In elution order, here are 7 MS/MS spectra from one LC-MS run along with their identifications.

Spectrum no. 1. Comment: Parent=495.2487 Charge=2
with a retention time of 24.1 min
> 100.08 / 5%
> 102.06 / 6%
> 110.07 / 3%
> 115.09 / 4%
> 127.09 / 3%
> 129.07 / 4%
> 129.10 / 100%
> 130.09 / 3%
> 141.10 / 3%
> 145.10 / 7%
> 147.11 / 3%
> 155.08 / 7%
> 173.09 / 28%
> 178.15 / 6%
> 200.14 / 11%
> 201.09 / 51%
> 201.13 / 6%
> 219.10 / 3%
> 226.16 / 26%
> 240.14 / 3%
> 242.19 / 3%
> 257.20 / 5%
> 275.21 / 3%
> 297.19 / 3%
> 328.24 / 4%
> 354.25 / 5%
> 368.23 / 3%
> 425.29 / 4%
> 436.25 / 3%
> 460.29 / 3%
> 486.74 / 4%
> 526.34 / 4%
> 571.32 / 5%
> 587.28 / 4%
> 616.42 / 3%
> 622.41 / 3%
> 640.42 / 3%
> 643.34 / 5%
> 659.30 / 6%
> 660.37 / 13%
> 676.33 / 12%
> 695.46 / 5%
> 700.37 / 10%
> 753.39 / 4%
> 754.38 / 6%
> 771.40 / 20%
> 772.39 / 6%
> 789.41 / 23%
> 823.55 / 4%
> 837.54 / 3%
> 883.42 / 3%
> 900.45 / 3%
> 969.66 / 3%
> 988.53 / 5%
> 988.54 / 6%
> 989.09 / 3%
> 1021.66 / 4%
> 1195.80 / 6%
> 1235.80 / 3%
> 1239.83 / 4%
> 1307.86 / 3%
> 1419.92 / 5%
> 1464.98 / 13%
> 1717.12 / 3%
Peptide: AEIKNSQEA (confidence 0.99)
Identified fragments: y2 (219.10), y6 (676.33), y7 (789.41), b2 (201.09), b6 (643.34), b7 (771.40), b8 (900.45), y6-NH3 (659.30), y7-NH3 (772.39), b7-H2O (753.39), b7-NH3 (754.38), b8-NH3 (883.42), a2 (173.09), precursor-NH3²⁺ (486.74), immonium E (102.06)

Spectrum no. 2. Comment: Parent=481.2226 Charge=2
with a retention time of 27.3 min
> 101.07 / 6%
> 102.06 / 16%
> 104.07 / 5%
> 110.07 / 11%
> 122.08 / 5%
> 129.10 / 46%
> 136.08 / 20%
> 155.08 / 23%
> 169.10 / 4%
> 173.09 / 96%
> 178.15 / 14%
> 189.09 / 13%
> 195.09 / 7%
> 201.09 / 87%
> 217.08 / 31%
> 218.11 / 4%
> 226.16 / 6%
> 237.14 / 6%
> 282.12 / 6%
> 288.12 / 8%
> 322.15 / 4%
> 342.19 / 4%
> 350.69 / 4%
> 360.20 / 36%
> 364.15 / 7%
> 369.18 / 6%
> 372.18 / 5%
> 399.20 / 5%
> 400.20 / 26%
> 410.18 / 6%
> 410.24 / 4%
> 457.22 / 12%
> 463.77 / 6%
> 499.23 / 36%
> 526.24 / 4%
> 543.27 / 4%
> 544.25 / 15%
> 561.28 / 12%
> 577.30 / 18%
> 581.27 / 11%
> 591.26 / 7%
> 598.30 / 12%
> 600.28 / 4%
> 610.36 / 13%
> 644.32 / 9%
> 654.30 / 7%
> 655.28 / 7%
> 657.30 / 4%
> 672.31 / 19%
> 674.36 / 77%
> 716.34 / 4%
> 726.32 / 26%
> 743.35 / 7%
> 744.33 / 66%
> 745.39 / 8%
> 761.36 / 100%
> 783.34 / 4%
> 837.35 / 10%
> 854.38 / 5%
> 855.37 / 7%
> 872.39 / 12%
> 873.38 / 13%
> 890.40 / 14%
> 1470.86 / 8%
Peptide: AEYVHGSQA (confidence 0.99)
Identified fragments: y2 (218.11), y5 (499.23), y6 (598.30), y7 (761.36), y8 (890.40), b2 (201.09), b3 (364.15), b5 (600.28), b6 (657.30), b7 (744.33), b8 (872.39), y3-NH3 (288.12), y6-NH3 (581.27), y7-H2O (743.35), y7-H2O²⁺ (372.18), y8-NH3 (873.38), b7-H2O (726.32), b8-H2O (854.38), b8-NH3 (855.37), a2 (173.09), a7 (716.34), internal HG (195.09), internal VH (237.14), internal HGS (282.12), internal YVH (400.20), internal HGSQ (410.18), internal YVHG (457.22), immonium Q (101.07), immonium E (102.06), immonium H (110.07), immonium Y (136.08)

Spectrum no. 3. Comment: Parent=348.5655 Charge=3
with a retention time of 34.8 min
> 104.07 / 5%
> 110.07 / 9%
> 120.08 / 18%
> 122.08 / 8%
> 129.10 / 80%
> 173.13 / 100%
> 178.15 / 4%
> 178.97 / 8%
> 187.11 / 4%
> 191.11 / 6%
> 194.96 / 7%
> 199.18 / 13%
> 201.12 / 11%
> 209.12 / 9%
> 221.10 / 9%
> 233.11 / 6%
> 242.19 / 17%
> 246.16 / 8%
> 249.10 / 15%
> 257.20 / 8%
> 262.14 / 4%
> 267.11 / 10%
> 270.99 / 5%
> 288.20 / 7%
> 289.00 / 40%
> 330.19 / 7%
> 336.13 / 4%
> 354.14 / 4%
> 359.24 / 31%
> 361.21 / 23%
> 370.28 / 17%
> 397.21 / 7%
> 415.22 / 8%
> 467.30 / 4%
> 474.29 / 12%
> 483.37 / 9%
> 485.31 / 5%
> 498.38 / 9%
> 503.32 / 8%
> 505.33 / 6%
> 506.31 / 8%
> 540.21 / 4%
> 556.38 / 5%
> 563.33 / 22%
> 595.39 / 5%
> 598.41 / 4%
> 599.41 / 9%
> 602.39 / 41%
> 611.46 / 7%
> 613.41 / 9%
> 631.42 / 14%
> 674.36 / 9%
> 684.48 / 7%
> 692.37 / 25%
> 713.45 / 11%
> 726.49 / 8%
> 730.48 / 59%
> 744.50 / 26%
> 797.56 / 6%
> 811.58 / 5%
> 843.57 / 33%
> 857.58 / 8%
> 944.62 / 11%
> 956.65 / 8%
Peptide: SLIKKIKDV (confidence 0.90); KKLSILKVD (confidence 0.10)
The evidence is split between these peptides.
Identified fragments (best match): y2 (233.11), y3 (361.21), y4 (474.29), y5 (602.39), y6 (730.48), y7 (843.57), y8 (956.65), b2 (201.12), b7 (811.58), y6-NH3 (713.45), a2 (173.13), internal IKK (370.28), internal LIKK (483.37), internal KIKD (485.31), internal KKIK (498.38)

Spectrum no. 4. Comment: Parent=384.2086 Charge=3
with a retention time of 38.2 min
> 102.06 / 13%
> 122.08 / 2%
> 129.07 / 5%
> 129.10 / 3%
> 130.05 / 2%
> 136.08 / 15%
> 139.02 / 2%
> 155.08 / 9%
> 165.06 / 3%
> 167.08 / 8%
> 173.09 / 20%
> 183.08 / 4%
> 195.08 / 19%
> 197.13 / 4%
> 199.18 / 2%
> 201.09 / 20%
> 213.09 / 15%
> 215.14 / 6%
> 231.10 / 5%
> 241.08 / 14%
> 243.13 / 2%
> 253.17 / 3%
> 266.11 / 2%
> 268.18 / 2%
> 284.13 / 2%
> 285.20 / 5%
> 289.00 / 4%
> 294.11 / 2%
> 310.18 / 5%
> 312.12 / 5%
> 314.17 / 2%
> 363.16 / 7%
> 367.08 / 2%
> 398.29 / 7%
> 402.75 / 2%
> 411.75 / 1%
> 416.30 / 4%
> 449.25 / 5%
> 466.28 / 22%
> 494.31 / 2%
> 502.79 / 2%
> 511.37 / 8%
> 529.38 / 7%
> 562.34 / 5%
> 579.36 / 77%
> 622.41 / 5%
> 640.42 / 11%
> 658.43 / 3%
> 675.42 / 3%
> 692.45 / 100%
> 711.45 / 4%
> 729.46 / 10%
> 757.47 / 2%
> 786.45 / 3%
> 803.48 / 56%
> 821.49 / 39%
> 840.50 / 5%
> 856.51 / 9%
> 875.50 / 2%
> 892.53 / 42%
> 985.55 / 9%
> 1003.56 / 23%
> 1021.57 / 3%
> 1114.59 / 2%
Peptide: EEAEIIRKY (confidence 0.99)
Identified fragments: y2 (310.18), y3 (466.28), y4 (579.36), y5 (692.45), y6 (821.49), y7 (892.53), y8 (1021.57), y3-NH3 (449.25), y4-NH3 (562.34), y5-NH3 (675.42), y6-H2O (803.48), y7-NH3 (875.50), y8-H2O (1003.56), b2-H2O (241.08), b3-H2O (312.12), a1 (102.06), a2 (231.10), internal EA-CO (173.09), internal EA-H2O (183.08), internal EA (201.09), internal EI-CO (215.14), internal EI (243.13), internal RK (285.20), internal AEI (314.17), internal IRK (398.29), internal IIRK (511.37), immonium Y (136.08)

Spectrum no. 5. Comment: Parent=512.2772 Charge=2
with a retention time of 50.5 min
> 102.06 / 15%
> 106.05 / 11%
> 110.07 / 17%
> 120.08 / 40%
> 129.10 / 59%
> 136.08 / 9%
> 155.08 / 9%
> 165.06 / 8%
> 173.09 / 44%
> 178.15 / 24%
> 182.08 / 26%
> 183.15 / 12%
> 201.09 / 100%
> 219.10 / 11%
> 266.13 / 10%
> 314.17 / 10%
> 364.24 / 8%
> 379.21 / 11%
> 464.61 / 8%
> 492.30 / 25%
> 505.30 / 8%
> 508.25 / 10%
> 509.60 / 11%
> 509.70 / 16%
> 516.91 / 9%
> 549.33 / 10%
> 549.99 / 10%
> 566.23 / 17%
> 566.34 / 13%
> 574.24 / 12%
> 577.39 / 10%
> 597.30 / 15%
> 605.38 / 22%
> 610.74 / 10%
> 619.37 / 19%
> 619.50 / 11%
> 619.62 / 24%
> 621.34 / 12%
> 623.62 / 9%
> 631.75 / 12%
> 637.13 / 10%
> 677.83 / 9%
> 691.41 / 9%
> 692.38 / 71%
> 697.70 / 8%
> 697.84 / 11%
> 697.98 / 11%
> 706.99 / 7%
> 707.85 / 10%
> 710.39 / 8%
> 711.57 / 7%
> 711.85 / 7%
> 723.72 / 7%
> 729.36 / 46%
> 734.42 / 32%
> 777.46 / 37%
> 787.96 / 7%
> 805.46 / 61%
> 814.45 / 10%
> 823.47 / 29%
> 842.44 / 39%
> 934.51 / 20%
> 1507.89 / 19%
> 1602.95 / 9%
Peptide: AELIHQIEA (confidence 0.99)
Identified fragments: y2 (219.10), y5 (597.30), y6 (710.39), y7 (823.47), b2 (201.09), b3 (314.17), b6 (692.38), b7 (805.46), b8 (934.51), a2 (173.09), a7 (777.46), internal LIH (364.24), internal IHQ (379.21), internal LIHQ (492.30), internal HQIE (508.25), immonium E (102.06), immonium H (110.07)

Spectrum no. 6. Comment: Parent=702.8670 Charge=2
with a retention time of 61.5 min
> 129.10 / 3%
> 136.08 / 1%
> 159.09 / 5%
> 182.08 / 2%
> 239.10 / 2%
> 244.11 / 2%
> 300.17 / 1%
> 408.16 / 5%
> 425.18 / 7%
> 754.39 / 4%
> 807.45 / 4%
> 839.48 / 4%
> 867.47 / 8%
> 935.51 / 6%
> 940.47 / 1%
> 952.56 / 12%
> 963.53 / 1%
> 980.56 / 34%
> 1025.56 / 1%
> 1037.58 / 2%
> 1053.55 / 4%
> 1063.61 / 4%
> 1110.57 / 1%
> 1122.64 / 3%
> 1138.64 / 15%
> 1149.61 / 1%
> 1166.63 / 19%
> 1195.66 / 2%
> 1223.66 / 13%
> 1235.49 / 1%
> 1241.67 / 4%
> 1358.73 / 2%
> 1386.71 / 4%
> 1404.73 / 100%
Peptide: (pyro)-QTEKQRIIWGY (confidence 0.99)
Identified fragments: y1 (182.08), y2 (239.10), y3 (425.18), y6 (807.45), y7 (935.51), y8 (1063.61), b6 (754.39), b7 (867.47), b8 (980.56), b9 (1166.63), b10 (1223.66), b8-NH3 (963.53), b9-NH3 (1149.61), a7 (839.48), a8 (952.56), a9 (1138.64), a10 (1195.66), precursor (1404.73), immonium Y (136.08), immonium W (159.09)

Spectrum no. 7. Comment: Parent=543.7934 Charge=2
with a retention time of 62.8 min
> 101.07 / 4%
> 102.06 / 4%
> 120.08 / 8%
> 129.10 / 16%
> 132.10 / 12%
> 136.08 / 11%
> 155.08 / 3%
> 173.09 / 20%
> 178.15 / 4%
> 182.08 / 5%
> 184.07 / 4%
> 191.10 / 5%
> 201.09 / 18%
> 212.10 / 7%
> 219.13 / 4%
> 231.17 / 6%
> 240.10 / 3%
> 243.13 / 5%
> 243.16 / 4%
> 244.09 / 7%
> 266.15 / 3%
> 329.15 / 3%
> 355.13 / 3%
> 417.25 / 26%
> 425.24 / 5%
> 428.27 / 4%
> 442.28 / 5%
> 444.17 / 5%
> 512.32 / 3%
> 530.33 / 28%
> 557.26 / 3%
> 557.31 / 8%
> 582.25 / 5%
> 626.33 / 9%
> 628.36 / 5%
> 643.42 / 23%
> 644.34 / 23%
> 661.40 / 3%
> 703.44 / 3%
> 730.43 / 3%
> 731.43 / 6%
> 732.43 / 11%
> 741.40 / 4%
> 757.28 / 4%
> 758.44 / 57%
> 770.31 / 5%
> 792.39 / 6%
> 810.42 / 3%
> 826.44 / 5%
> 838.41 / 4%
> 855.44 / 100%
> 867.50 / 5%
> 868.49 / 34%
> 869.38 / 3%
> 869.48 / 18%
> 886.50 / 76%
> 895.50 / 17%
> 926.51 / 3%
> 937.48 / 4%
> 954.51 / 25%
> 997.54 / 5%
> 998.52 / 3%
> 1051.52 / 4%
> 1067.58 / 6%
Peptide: AEQDLIREL (confidence 0.99)
Identified fragments: y1 (132.10), y3 (417.25), y4 (530.33), y5 (643.42), y6 (758.44), y7 (886.50), b2 (201.09), b3 (329.15), b4 (444.17), b5 (557.26), b7 (826.44), y2-H2O (243.13), y4-H2O (512.32), y7-H2O (868.49), y7-NH3 (869.48), y8-H2O (997.54), y8-NH3 (998.52), b8-H2O (937.48), a2 (173.09), internal QD (244.09), immonium Q (101.07), immonium E (102.06)
Further peaks fit a co-eluting peptide: KLWESPNVL (2+, m/z 543.30): y2 (231.17), b3 (428.27), b4 (557.31), b5 (644.34), b6 (741.40), b7 (855.44), b8 (954.51)

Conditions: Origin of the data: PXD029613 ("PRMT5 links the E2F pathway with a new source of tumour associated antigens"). organism=Homo sapiens. Immunopeptidomics of HLA class I peptides from HCT116 colon cancer cells treated with the PRMT5 inhibitor T1-44 or DMSO vehicle. The aim is to find retained-intron-derived peptides presented on MHC class I after PRMT5 inhibition. Which protease was used? None; the peptides were measured undigested. Run on Orbitrap Fusion Lumos.